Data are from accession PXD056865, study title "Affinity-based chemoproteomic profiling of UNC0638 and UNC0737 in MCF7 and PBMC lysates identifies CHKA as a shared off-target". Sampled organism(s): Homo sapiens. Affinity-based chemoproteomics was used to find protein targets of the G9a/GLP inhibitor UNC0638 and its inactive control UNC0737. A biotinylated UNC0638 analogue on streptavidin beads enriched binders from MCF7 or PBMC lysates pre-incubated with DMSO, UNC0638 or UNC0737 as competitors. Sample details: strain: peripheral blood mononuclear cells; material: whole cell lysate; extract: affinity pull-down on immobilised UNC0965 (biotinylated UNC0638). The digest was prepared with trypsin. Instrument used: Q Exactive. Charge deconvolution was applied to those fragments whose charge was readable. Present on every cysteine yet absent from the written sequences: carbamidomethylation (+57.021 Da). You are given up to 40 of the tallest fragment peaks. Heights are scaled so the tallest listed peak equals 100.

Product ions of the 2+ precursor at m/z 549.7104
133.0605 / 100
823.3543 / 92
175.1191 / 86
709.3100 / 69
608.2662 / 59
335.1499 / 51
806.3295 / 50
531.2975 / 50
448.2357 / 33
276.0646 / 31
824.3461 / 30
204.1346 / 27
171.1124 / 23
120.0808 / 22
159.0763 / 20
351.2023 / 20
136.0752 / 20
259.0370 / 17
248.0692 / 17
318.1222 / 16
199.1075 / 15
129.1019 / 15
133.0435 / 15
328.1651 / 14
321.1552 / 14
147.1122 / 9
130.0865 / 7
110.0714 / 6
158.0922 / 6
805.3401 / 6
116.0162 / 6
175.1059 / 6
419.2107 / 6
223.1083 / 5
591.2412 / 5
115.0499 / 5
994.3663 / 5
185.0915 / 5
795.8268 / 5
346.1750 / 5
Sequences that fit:
#1 DCNTCICR - near certain
Molecular formula: C39H67N15O16S3
Calculated monoisotopic mass: 1097.4052 Da
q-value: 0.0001
Protein's organism: Homo sapiens
Fragment matches: imm. C(cam) 133.0435 | y1-NH3 158.0922 | y1 175.1191 | a2 248.0692 | b2 276.0646 | y2-NH3 318.1222 | y2 335.1499 | y3 448.2357 | y4-NH3 591.2412 | y4 608.2662 | y5 709.3100 | y6-H2O 805.3401 | y6-NH3 806.3295 | y6 823.3543